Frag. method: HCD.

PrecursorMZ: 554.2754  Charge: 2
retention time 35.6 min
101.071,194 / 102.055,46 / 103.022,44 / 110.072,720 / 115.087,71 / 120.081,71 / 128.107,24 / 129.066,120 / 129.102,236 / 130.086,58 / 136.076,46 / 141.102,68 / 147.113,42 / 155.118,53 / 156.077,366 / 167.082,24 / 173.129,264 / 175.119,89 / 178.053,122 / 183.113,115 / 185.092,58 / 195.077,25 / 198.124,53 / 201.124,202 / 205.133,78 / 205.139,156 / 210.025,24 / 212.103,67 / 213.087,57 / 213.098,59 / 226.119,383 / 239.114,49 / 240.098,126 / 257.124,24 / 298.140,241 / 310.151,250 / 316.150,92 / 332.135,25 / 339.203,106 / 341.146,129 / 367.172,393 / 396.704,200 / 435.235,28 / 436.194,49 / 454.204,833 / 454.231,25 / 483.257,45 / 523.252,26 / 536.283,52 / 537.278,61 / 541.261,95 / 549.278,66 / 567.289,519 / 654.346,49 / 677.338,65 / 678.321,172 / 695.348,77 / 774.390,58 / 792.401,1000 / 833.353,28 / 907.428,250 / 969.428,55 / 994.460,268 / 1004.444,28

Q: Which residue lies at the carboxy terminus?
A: Residue: histidine (H).

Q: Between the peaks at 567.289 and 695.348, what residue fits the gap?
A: The interval measures 128.059 and matches glutamine (Q), residue mass 128.059.

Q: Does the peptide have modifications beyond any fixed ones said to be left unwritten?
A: No modification to report.

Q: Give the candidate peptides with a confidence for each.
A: LSDPQLSGPGH (99%)

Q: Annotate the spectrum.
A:
ion	m/z
y1	156.077
y2	213.098
y3	310.151
y4	367.172
y5	454.204
y6	567.289
y7	695.348
y8	792.401
y8²⁺	396.704
y9	907.428
y10	994.460
b2	201.124
b3	316.150
b5	541.261
b6	654.346
y5-H2O	436.194
y6-H2O	549.278
y7-H2O	677.338
y7-NH3	678.321
y8-H2O	774.390
b2-H2O	183.113
b3-H2O	298.140
b5-H2O	523.252
a2	173.129
int(DP-CO)	185.092
int(PQ-CO)	198.124
int(GPG)	212.103
int(DP)	213.087
int(PQ)	226.119
int(PQL)	339.203
int(DPQ)	341.146
int(DPQL)	454.231
int(PQLSG)	483.257
immonium Q	101.071
immonium H	110.072